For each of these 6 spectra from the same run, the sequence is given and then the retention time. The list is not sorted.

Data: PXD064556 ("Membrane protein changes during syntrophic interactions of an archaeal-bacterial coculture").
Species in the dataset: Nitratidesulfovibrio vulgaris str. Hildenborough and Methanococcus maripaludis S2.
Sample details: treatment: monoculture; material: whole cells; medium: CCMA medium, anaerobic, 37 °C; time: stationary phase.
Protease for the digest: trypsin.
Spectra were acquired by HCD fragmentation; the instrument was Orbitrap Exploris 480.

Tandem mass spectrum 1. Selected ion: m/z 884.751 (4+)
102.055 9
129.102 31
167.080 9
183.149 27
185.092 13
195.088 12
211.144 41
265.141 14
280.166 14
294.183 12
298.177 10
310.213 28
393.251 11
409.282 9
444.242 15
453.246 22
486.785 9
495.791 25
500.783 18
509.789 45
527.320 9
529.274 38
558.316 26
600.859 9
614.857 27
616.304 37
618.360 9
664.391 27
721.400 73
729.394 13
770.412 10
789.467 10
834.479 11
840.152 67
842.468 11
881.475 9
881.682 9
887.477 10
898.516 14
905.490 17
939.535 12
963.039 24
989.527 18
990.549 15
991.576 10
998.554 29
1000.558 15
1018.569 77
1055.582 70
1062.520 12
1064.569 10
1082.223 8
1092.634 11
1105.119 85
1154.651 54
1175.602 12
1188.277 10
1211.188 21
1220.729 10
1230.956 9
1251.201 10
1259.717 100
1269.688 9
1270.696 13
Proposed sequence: GHKIEGVPSLPLVVNAEFESLVKTKEVLEVFK
Assignment confidence: secure, 99%
Other contenders: nothing close
Annotation:
294.18 → y2 +FK
393.25 → y3 +V
991.58 → y8
1092.63 → y9 +T
1220.73 → y10 +K
898.52 → y15^2
963.04 → y16^2 +E
998.55 → y17^2 +A
1055.58 → y18^2 +N
1105.12 → y19^2 +V
1154.65 → y20^2 +V
1211.19 → y21^2 +L
1259.72 → y22^2 +P
840.15 → y22^3
195.09 → b2 +GH
721.40 → b7
905.49 → b9 +PS
453.25 → b9^2
1018.57 → b10 +L
509.79 → b10^2
558.32 → b11^2 +P
614.86 → b12^2 +L
664.39 → b13^2 +V
129.10 → y1-H2O
1251.20 → y22-NH3^2
887.48 → b9-H2O
444.24 → b9-H2O^2
1000.56 → b10-H2O
500.78 → b10-H2O^2
167.08 → internal-PS-H2O
183.15 → internal-LP-CO
185.09 → internal-PS
211.14 → internal-LP
280.17 → internal-PSL-H2O
298.18 → internal-PSL
310.21 → internal-PLV
409.28 → internal-PLVV
102.06 → imm E
Looks chimeric with: GKLENEVYEIPYEQDFKIALLKLHSMGADIDELSPEQR (5+), giving y4 529.27, y5 616.30, y6 729.39, b9 1062.52, b10 1175.60
RT: 47.1 min

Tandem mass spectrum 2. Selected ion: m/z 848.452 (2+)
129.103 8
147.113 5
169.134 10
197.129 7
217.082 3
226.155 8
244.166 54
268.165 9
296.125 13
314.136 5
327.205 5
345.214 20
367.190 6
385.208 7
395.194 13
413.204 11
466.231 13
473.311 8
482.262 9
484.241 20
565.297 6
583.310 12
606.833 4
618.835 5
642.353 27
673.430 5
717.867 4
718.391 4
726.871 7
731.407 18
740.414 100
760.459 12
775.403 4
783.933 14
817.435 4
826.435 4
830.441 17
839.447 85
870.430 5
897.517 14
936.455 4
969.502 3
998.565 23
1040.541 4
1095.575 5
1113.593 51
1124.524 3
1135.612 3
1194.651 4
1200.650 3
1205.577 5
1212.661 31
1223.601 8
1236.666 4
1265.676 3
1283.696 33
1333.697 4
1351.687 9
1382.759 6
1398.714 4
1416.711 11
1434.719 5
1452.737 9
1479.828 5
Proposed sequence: ESPVAVDTHSTVKTPK
Assignment confidence: secure, 99%
Other contenders: nothing close
Annotation:
147.11 → y1 +K
244.17 → y2 +P
345.21 → y3 +T
473.31 → y4 +K
673.43 → y6 +TV
760.46 → y7 +S
897.52 → y8 +H
998.57 → y9 +T
1113.59 → y10 +D
1212.66 → y11 +V
606.83 → y11^2
1283.70 → y12 +A
642.35 → y12^2
1382.76 → y13 +V
1479.83 → y14 +P
740.41 → y14^2
783.93 → y15^2 +S
217.08 → b2 +ES
314.14 → b3 +P
413.20 → b4 +V
484.24 → b5 +A
583.31 → b6 +V
1124.52 → b11
1223.60 → b12 +V
1351.69 → b13 +K
1452.74 → b14 +T
726.87 → b14^2
775.40 → b15^2 +P
129.10 → y1-H2O
226.16 → y2-H2O
327.21 → y3-H2O
1095.58 → y10-H2O
1194.65 → y11-H2O
731.41 → y14-H2O^2
296.13 → b3-H2O
395.19 → b4-H2O
466.23 → b5-H2O
565.30 → b6-H2O
1205.58 → b12-H2O
1434.72 → b14-H2O
717.87 → b14-H2O^2
385.21 → a4
839.45 → p-H2O^2
169.13 → internal-PV-CO
197.13 → internal-PV
268.17 → internal-PVA
482.26 → internal-PVAVD
RT: 11.1 min

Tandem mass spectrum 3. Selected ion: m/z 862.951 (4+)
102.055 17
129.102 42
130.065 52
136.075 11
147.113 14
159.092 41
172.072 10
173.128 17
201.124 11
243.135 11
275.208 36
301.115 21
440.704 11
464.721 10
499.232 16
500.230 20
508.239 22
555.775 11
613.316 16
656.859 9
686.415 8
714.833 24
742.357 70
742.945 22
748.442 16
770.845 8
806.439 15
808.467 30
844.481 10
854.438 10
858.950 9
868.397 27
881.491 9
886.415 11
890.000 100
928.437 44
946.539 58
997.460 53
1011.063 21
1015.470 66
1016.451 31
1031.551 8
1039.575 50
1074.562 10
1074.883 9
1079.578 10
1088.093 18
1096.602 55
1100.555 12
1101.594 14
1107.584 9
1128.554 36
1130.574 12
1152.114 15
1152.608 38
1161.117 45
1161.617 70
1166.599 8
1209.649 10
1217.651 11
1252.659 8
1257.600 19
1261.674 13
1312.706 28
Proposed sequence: RPMDIEWSIENGEIYMLQARPITTLTDKK
Assignment confidence: secure, 99%
Other contenders: nothing close
Annotation:
147.11 → y1 +K
275.21 → y2 +K
742.95 → y13^2
808.47 → y14^2 +M
890.00 → y15^2 +Y
946.54 → y16^2 +I
1011.06 → y17^2 +E
1039.58 → y18^2 +G
1096.60 → y19^2 +N
1161.12 → y20^2 +E
1217.65 → y21^2 +I
500.23 → b4
613.32 → b5 +I
742.36 → b6 +E
928.44 → b7 +W
464.72 → b7^2
1015.47 → b8 +S
508.24 → b8^2
1128.55 → b9 +I
1257.60 → b10 +E
714.83 → b12^2 +NG
129.10 → y1-H2O
881.49 → y15-NH3^2
1152.11 → y20-H2O^2
1152.61 → y20-NH3^2
1252.66 → y22-NH3^2
997.46 → b8-H2O
499.23 → b8-H2O^2
555.78 → b9-H2O^2
770.85 → b13-NH3^2
1100.56 → a9
172.07 → internal-NG
173.13 → internal-SI-CO
201.12 → internal-SI
243.14 → internal-IE
301.12 → internal-ENG
102.06 → imm E
136.08 → imm Y
159.09 → imm W
1161.62 → y20^2+i
RT: 40.0 min

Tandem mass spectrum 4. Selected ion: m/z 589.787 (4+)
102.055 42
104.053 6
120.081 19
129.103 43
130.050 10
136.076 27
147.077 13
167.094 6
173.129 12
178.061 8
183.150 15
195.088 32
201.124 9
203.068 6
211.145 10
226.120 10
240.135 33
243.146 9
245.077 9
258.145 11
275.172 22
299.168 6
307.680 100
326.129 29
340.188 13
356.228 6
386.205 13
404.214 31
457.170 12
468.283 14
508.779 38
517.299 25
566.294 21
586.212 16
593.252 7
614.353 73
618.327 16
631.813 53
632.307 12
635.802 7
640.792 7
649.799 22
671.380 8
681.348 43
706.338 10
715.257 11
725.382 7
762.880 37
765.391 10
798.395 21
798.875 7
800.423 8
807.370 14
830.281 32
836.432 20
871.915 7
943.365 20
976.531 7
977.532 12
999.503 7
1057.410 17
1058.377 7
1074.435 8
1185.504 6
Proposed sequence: GHMMEEDINKILSDEPIEKQ
Assignment confidence: secure, 99%
Other contenders: nothing close
Annotation:
147.08 → y1 +Q
275.17 → y2 +K
404.21 → y3 +E
517.30 → y4 +I
614.35 → y5 +P
307.68 → y5^2
195.09 → b2 +GH
326.13 → b3 +M
457.17 → b4 +M
586.21 → b5 +E
715.26 → b6 +E
830.28 → b7 +D
943.37 → b8 +I
1057.41 → b9 +N
1185.50 → b10 +K
593.25 → b10^2
649.80 → b11^2 +I
706.34 → b12^2 +L
807.37 → b14^2 +SD
130.05 → y1-NH3
258.15 → y2-NH3
386.21 → y3-H2O
299.17 → y5-NH3^2
725.38 → y6-H2O
640.79 → b11-H2O^2
167.09 → a2
173.13 → internal-LS-CO
183.15 → internal-PI-CO
201.12 → internal-LS
203.07 → internal-SD
211.15 → internal-PI
243.15 → internal-NK
245.08 → internal-ED
340.19 → internal-EPI
356.23 → internal-INK
468.28 → internal-PIEK
102.06 → imm E
104.05 → imm M
RT: 31.0 min

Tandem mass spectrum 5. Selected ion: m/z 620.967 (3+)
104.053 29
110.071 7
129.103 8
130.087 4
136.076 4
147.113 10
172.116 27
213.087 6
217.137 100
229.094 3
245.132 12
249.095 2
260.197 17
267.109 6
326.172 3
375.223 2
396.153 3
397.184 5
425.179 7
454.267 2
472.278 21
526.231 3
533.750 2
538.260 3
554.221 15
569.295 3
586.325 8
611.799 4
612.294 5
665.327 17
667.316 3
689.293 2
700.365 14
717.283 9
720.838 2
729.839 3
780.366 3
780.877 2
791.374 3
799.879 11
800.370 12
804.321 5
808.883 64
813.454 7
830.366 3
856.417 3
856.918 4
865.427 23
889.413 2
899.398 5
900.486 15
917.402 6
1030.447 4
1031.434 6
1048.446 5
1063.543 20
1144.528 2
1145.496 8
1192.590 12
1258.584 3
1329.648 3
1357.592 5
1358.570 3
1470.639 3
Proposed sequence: MIGTEHEYSINNPDLK
Assignment confidence: secure, 99%
Other contenders: nothing close
Annotation:
147.11 → y1 +K
260.20 → y2 +L
375.22 → y3 +D
472.28 → y4 +P
586.33 → y5 +N
700.37 → y6 +N
813.45 → y7 +I
900.49 → y8 +S
1063.54 → y9 +Y
1192.59 → y10 +E
1329.65 → y11 +H
665.33 → y11^2
729.84 → y12^2 +E
780.37 → y13^2 +T
808.88 → y14^2 +G
865.43 → y15^2 +I
245.13 → b2 +MI
1048.45 → b9
129.10 → y1-H2O
130.09 → y1-NH3
454.27 → y4-H2O
569.30 → y5-NH3
720.84 → y12-H2O^2
799.88 → y14-H2O^2
800.37 → y14-NH3^2
856.42 → y15-H2O^2
856.92 → y15-NH3^2
217.14 → a2
213.09 → internal-PD
229.09 → internal-NN
267.11 → internal-EH
326.17 → internal-PDL
396.15 → internal-EHE
425.18 → internal-GTEH
104.05 → imm M
110.07 → imm H
136.08 → imm Y
RT: 21.4 min

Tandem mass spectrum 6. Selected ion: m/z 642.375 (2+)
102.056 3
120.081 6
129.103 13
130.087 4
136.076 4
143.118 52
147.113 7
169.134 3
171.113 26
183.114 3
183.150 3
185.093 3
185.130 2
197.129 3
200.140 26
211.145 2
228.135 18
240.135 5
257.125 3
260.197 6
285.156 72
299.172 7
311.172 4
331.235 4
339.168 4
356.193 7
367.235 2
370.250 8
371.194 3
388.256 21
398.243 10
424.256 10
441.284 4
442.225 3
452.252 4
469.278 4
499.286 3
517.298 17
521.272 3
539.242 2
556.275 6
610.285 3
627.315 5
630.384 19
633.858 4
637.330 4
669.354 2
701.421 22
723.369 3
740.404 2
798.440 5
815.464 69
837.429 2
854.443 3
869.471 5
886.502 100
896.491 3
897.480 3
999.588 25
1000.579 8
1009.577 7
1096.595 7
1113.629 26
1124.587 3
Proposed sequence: GINLANALEGALK
Assignment confidence: secure, 99%
Other contenders: nothing close
Annotation:
147.11 → y1 +K
260.20 → y2 +L
331.24 → y3 +A
388.26 → y4 +G
517.30 → y5 +E
630.38 → y6 +L
701.42 → y7 +A
815.46 → y8 +N
886.50 → y9 +A
999.59 → y10 +L
1113.63 → y11 +N
171.11 → b2 +GI
285.16 → b3 +N
398.24 → b4 +L
469.28 → b5 +A
896.49 → b9
129.10 → y1-H2O
130.09 → y1-NH3
499.29 → y5-H2O
798.44 → y8-NH3
869.47 → y9-NH3
1096.60 → y11-NH3
452.25 → b5-NH3
637.33 → b7-NH3
143.12 → a2
441.28 → a5
633.86 → p-NH3^2
185.13 → internal-LA
200.14 → internal-IN-CO
228.14 → internal-IN
257.13 → internal-ANA
299.17 → internal-NLA
371.19 → internal-ALEG
102.06 → imm E
RT: 39.5 min